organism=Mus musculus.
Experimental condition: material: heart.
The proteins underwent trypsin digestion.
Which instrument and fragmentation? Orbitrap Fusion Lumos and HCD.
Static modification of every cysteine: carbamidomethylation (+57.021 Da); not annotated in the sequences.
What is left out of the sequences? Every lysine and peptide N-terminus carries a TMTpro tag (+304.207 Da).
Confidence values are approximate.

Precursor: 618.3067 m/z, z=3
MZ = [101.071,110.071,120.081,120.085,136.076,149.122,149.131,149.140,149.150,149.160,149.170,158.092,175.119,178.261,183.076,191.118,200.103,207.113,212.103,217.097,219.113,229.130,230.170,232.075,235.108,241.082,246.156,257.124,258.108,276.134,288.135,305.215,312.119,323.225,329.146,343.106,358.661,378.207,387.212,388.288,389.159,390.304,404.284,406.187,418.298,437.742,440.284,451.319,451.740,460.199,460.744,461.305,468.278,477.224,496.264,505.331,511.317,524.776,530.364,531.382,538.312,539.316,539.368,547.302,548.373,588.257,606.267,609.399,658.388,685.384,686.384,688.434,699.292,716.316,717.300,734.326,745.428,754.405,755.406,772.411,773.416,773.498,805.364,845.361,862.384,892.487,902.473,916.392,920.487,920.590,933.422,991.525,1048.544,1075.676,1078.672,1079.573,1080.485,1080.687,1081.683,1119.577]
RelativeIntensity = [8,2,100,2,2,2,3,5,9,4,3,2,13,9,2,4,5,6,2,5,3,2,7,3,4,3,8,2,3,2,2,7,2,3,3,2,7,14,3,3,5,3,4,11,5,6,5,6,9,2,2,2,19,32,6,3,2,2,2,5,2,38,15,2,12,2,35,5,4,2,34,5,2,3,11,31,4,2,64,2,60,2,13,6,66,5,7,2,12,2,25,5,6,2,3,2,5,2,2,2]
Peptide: YAFSFAGAQEACAR
Assignment confidence: 99%
Lower-ranked matches: nothing close
Error: +4.5 ppm
Bonds covered: 13 of 13
Protein: Brevican core protein (Bcan, Q61361)
Protein positions: 167-180
Protein's organism: Mus musculus
Observed mass: 1851.898 Da
Fragment assignments:
Imm-Q: 101.071
Imm-F: 120.081
Imm-Y: 136.076
y1-NH3: 158.092
y1: 175.119
internal AF-CO: 191.118
internal AQ: 200.103
internal FS-CO: 207.113
internal FS-H2O: 217.097
internal AF: 219.113
y2-NH3: 229.130
internal AC: 232.075
internal FS: 235.108
y2: 246.156
internal GAQ: 257.124
internal QE: 258.108
internal FAG: 276.134
whole tag: 305.215
internal AQE: 329.146
y6-H2O^2+: 358.661
y3-NH3: 389.159
y3: 406.187
a1: 440.284
y4-NH3: 460.199
b1: 468.278
y4: 477.224
a2: 511.317
b2: 539.316
y5-H2O: 588.257
y5: 606.267
a3: 658.388
b3: 686.384
y6-H2O: 716.316
y6-NH3: 717.300
y6: 734.326
b4-H2O: 755.406
b4: 773.416
y7: 805.364
y8-NH3: 845.361
y8: 862.384
a5: 892.487
b5-H2O: 902.473
y9-NH3: 916.392
b5: 920.487
y9: 933.422
b6: 991.525
b7: 1048.544
y10: 1080.485
b8: 1119.577